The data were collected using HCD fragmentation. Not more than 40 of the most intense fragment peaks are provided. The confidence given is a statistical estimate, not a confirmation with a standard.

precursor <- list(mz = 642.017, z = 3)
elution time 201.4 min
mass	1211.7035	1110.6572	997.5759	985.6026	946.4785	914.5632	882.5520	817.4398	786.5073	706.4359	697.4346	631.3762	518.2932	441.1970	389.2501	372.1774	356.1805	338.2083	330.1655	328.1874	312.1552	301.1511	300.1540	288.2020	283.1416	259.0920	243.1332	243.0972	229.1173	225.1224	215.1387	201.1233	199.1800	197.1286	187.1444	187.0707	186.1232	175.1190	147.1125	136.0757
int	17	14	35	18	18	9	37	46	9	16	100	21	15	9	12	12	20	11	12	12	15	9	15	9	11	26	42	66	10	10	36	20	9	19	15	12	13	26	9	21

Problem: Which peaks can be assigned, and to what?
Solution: [(175.1190, "y(1)"), (288.2020, "y(2)"), (697.4346, "y(6)"), (882.5520, "y(8)"), (997.5759, "y(9)"), (1110.6572, "y(10)"), (1211.7035, "y(11)"), (243.0972, "b(2)"), (356.1805, "b(3)"), (328.1874, "a(3)"), (186.1232, "internal GK"), (187.1444, "internal TL-CO"), (197.1286, "internal TL-H2O"), (201.1233, "internal VT"), (215.1387, "internal TL"), (225.1224, "internal EL-H2O"), (229.1173, "internal EV"), (243.1332, "internal EL"), (259.0920, "internal EE"), (301.1511, "internal DGK"), (312.1552, "internal EVT-H2O"), (330.1655, "internal EVT"), (372.1774, "internal ELE")]

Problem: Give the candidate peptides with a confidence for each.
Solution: (+42.01)-AELEEVTLDGKPLQALR
Certainty: 99%